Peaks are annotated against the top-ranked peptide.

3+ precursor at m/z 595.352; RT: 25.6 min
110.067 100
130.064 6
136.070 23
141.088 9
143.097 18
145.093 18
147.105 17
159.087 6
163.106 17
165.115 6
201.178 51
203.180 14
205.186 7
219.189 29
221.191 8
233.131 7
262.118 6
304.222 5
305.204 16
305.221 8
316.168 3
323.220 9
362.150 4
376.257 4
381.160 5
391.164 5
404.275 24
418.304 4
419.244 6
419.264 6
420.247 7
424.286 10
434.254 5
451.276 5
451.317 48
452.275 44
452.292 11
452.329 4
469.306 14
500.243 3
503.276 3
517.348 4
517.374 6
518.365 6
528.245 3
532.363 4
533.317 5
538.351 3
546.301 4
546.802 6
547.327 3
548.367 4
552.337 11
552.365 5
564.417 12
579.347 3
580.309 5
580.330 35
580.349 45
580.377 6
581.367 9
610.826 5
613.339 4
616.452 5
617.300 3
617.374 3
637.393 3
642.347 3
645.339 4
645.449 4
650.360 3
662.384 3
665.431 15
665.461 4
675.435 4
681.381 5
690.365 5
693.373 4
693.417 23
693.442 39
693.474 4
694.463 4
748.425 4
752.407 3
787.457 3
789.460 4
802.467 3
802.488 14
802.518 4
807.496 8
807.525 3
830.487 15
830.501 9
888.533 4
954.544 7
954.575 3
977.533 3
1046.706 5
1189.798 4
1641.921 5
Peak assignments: 424.286 -> a1; 451.317 -> y1; 452.275 -> b1; 546.301 -> b6(2+); 552.337 -> a2; 580.330 -> b2; 610.826 -> b7(2+); 665.431 -> a3; 675.435 -> y3-H2O; 693.417 -> b3; 693.442 -> y3; 802.488 -> a4; 807.496 -> y4; 830.487 -> b4; 954.544 -> y5; 977.533 -> b5
Sequence: (+304.21)-FQLHFNELK(+304.21) - almost certain, 99%
Mods: an iTRAQ 8-plex tag on the N-terminus and an iTRAQ 8-plex tag on K9
Chemical formula: C70[13C]14H130N20[15N]2O20
Monoisotopic mass: 1783.0242 Da
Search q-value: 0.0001
Measured neutral mass: 1783.034 Da

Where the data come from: The sample was taken from Arachis hypogaea. Experimental condition: run type: fraction series; material: shell; extract: high-pH reversed-phase peptide fraction; itraq channels: mixed treatment conditions. Proteins were proteolysed with trypsin. Instrument: TripleTOF 5600.